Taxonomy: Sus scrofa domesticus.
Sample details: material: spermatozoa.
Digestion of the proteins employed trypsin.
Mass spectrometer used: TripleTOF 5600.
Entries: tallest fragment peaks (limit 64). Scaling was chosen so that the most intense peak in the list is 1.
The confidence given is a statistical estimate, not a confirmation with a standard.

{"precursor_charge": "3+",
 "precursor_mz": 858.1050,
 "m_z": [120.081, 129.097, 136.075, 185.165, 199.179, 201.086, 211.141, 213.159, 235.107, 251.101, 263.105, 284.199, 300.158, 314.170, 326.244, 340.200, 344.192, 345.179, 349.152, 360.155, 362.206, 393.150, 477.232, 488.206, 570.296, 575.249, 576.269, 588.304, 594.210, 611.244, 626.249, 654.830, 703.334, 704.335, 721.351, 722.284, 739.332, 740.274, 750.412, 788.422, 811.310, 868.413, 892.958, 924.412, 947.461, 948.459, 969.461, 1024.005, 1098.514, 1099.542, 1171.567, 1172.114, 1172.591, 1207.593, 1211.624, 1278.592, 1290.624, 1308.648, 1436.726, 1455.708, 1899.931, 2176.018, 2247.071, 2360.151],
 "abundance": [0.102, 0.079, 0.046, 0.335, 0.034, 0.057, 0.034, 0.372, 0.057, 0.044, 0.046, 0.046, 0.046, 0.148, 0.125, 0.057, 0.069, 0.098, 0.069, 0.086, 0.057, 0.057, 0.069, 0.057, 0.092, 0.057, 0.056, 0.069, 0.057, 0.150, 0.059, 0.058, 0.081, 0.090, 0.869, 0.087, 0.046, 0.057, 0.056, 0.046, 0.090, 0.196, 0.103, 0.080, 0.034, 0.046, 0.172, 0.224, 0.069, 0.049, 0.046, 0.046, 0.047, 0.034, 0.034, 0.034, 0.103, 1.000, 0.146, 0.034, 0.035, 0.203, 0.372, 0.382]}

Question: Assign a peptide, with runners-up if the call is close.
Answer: VILAEFDYNAKPLETFPFDQSK, 0.99

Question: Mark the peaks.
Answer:
120.081 → imm. F
136.075 → imm. Y
185.165 → a2
201.086 → int AE
213.159 → b2
235.107 → int FD-CO
263.105 → int FD
314.170 → int LAE
326.244 → b3
344.192 → y3-H2O
345.179 → y3-NH3
349.152 → int YNA
360.155 → int PFD
362.206 → y3
477.232 → y4
575.249 → int PFDQS
588.304 → int PLETF
654.830 → y11++
703.334 → y6-H2O
704.335 → y6-NH3
721.351 → y6
788.422 → b7
868.413 → y7
892.958 → y15++
969.461 → y8
1024.005 → y17++
1098.514 → y9
1171.567 → y20-H2O++
1290.624 → y11-H2O
1308.648 → y11
1436.726 → y12
1899.931 → y16
2176.018 → y18
2247.071 → y19
2360.151 → y20

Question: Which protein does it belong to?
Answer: Sulfide:quinone oxidoreductase, mitochondrial (SQOR, F1SN58), residues 388 to 409; the same sequence is also encoded elsewhere (other genes: 6).